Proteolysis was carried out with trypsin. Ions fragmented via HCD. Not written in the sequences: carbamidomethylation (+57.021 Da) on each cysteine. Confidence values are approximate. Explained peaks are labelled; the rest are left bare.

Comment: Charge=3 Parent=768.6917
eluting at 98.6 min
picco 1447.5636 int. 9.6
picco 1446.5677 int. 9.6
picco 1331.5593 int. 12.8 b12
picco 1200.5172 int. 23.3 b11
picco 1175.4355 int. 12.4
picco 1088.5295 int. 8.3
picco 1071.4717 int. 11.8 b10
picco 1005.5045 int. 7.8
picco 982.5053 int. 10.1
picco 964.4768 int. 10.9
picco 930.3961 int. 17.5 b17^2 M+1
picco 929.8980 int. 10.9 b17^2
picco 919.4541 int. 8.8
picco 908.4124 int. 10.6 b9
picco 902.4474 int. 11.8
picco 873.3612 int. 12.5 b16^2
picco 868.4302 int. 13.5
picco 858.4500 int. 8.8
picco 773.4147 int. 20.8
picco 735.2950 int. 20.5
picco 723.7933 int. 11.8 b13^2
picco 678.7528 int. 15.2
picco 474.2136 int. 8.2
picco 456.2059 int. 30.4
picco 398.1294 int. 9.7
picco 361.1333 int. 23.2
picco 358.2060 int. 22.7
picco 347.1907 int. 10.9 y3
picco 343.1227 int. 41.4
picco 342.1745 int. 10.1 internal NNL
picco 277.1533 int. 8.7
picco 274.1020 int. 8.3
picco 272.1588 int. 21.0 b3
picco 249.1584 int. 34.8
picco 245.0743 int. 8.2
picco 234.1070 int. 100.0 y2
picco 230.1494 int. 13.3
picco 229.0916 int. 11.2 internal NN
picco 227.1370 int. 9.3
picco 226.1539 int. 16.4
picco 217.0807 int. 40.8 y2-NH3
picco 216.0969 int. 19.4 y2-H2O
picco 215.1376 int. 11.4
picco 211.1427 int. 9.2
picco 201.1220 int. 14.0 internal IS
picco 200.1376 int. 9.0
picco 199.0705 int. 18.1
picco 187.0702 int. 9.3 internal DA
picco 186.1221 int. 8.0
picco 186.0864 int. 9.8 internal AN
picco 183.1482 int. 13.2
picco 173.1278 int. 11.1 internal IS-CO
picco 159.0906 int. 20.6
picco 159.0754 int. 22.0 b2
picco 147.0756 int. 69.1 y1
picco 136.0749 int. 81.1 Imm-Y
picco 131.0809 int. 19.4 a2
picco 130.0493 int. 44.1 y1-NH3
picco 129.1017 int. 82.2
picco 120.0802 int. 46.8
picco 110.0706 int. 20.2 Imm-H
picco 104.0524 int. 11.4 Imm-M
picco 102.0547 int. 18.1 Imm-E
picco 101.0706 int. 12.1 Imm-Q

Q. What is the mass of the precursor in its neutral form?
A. Applying (m/z − 1.00728) × 3 yields 2303.053 Da.

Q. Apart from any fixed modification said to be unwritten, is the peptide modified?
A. No reportable modification.

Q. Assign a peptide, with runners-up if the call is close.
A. SAIANAEHNYEMDANNLVISQ, probability 0.99

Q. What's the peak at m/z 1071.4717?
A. The ion b10 accounts for m/z 1071.4717: the first 10 residues (SAIANAEHNY), charge 1+.